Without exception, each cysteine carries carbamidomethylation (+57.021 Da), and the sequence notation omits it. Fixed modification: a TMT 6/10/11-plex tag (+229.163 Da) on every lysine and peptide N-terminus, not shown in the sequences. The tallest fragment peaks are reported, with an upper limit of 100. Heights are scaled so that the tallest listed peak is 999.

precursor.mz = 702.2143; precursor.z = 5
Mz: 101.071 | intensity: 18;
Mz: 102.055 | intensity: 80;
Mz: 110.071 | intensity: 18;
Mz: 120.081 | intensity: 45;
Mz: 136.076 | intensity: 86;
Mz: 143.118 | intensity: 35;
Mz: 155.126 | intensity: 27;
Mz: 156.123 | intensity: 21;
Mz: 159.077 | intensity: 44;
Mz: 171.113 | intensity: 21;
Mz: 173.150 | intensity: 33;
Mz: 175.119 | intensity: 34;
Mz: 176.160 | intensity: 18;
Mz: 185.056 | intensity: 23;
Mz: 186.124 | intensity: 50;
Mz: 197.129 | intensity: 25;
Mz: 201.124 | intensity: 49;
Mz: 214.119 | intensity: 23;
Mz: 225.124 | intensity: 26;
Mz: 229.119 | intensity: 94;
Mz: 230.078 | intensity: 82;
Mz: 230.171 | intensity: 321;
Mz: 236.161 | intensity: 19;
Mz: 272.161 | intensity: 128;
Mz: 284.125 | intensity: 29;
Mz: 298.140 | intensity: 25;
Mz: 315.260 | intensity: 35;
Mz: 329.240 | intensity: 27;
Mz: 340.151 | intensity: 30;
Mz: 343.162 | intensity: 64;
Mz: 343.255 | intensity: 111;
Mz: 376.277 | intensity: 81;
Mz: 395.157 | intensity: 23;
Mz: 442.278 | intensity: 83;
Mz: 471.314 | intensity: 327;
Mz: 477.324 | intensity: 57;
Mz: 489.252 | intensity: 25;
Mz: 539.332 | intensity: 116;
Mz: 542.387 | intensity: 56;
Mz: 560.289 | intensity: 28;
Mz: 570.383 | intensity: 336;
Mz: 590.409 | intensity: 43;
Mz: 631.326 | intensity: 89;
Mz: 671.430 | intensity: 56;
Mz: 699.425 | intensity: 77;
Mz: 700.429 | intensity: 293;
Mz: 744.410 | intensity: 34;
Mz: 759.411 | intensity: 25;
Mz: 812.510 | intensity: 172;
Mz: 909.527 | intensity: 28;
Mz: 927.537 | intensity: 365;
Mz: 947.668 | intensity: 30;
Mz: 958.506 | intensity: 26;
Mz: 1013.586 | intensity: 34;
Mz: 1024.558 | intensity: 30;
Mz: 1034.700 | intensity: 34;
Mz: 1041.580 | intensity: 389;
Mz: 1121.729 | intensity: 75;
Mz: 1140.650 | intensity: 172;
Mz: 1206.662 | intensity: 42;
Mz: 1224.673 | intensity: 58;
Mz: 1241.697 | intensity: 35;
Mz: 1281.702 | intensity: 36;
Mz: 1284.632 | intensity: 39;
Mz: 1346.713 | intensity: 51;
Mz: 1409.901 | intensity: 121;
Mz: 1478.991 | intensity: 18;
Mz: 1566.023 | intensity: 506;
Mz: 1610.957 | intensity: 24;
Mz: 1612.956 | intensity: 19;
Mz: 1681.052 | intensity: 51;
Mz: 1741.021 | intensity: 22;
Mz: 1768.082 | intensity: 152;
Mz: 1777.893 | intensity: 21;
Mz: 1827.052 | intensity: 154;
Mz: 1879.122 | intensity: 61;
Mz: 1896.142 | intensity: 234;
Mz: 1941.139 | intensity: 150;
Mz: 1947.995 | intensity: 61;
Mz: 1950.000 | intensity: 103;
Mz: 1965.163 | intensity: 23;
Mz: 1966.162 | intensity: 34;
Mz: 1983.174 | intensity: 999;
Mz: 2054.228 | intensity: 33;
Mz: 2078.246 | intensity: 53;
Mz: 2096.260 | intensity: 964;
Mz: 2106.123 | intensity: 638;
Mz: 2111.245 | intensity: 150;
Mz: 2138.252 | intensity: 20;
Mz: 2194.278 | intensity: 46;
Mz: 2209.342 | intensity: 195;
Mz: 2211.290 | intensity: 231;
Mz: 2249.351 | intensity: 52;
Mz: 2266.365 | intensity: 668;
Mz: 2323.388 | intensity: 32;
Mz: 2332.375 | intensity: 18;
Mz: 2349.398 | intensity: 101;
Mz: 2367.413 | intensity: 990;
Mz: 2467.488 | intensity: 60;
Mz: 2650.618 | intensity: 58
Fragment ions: 101.071 immonium Q | 102.055 immonium E | 143.118 internal-GL-28 | 159.077 internal-TG | 171.113 internal-GL | 186.124 internal-NV-28 | 201.124 internal-VT | 214.119 internal-NV | 229.119 internal-VE | 230.078 internal-DN | 230.171 whole tag | 272.161 internal-TGL | 315.260 a1 | 343.162 internal-LDN | 343.255 b1 | 376.277 y1 | 471.314 b2 | 477.324 y2 | 542.387 a3 | 570.383 b3 | 590.409 y3 | 671.430 a4 | 699.425 b4 | 812.510 b5 | 909.527 b6-18 | 927.537 b6 | 947.668 y4 | 1013.586 a7 | 1024.558 b7-17 | 1034.700 y5 | 1041.580 b7 | 1121.729 y6 | 1140.650 b8 | 1224.673 b9-17 | 1241.697 b9 | 1281.702 b10-17 | 1478.991 y7 | 1566.023 y8 | 1681.052 y9 | 1768.082 y10 | 1879.122 y11-17 | 1896.142 y11 | 1965.163 y12-18 | 1966.162 y12-17 | 1983.174 y12 | 2078.246 y13-18 | 2096.260 y13 | 2209.342 y14 | 2249.351 y15-17 | 2266.365 y15 | 2349.398 y16-18 | 2367.413 y16
Candidate sequences:
1. LQVELDNVTGLLSQSDSKSSKLTK | confident, 99%
PTMs: only the fixed ones
Calculated mass: 3506.0379 Da
Precursor mass error: -0.8 ppm
Bond coverage: 23 of 23
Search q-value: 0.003
Source protein: Myosin-9 (MYH9, P35579)

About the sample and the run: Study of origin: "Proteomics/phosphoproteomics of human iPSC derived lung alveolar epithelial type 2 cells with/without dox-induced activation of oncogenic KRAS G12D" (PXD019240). Taxon: Homo sapiens. Sample conditions: strain: iPSC line with NKX2-1 GFP and SFTPC tdTomato reporters; material: iPSC-derived alveolar epithelial type 2 cells; genotype: doxycycline-inducible KRAS G12D in AAVS1; extract: whole proteome; tmt mix: doxycycline vs vehicle. For digestion, trypsin was used. Analysis was carried out on Q Exactive HF-X. Fragments with a clear isotope pattern were recalculated as singly charged ions.